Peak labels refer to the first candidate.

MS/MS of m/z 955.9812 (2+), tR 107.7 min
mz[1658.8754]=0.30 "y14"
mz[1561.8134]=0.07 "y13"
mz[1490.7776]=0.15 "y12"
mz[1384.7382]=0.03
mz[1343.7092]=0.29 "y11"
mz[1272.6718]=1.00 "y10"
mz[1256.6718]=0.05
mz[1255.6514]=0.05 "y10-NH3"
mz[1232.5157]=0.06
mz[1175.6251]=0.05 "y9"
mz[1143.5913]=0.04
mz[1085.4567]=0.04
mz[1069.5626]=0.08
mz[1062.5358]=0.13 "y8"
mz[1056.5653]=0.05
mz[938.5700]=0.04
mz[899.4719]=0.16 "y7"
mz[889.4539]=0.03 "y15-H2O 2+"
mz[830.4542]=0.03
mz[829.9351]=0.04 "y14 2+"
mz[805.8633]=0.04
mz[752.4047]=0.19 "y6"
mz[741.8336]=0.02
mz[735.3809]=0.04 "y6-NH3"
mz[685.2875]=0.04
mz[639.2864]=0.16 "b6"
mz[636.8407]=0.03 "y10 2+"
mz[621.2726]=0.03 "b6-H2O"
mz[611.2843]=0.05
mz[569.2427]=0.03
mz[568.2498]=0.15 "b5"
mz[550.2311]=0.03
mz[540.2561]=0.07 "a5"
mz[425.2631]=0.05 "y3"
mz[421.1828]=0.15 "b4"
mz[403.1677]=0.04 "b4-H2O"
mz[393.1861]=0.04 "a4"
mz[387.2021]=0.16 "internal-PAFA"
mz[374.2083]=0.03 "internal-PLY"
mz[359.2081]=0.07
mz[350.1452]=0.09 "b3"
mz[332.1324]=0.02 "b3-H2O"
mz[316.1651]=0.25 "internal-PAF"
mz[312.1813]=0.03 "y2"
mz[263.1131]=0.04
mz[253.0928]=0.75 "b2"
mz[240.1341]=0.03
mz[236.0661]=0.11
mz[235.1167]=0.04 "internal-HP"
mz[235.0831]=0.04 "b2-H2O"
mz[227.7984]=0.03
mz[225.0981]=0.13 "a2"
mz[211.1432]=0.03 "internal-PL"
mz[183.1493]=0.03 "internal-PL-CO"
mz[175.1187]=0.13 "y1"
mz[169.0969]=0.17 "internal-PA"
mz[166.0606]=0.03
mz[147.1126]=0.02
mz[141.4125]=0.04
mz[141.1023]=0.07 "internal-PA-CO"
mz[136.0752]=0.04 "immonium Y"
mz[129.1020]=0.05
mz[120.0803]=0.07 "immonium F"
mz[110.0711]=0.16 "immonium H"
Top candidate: DHPAFAPLYFPTELHR
Confidence: very high
Other candidates: nothing close
Formula: C91H127N23O23
Cleavages seen: 12 of 15
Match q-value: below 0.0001
Protein: Heme oxygenase 2 (Hmox2, O70252)
Location: 89-104
Organism: Mus musculus
Precursor neutral mass: 1909.948 Da
Residues whose order the peaks leave open: D1-H2, P11-E13

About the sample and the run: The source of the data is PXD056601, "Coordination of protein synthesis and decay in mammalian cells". This sample is of Mus musculus origin. Protease: trypsin. The instrument in this experiment was Orbitrap Exploris 480; ions were fragmented by HCD.